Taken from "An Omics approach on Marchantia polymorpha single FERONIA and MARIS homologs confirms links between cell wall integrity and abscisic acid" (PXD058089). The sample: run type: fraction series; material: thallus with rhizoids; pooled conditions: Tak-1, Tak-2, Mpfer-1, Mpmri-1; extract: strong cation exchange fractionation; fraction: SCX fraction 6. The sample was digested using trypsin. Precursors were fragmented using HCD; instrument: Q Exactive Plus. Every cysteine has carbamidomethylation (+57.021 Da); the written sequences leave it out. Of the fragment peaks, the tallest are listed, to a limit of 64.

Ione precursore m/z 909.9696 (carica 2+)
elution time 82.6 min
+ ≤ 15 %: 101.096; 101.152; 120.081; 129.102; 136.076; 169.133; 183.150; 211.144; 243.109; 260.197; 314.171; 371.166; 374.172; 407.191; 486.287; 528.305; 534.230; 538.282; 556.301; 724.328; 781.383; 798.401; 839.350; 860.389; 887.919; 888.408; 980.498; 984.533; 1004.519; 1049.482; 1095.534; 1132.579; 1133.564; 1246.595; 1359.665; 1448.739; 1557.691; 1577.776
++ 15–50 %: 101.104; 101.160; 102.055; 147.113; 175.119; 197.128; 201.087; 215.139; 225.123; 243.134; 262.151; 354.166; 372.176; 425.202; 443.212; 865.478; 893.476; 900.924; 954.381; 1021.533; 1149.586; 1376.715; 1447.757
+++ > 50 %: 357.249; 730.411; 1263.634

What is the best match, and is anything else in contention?
ELEAINQQYPFEPLK
Reliability: very high

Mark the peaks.
147.11 y1, 260.20 y2, 357.25 y3, 486.29 y4, 730.41 y6, 893.48 y7, 1021.53 y8, 1149.59 y9, 1263.63 y10, 1376.72 y11, 1447.76 y12, 243.13 b2, 372.18 b3, 443.21 b4, 556.30 b5, 798.40 b7, 129.10 y1-18, 225.12 b2-18, 354.17 b3-18, 425.20 b4-18, 538.28 b5-18, 102.06 a1, 215.14 a2, 528.31 a5, 183.15 internal PL-28, 201.09 internal EA, 211.14 internal PL, 243.11 internal NQ, 314.17 internal LEA, 371.17 internal NQQ, 374.17 internal PFE, 534.23 internal NQQY, 120.08 F immonium, 136.08 Y immonium

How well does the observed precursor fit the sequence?
+2.6 ppm, based on a calculated m/z of 909.9673.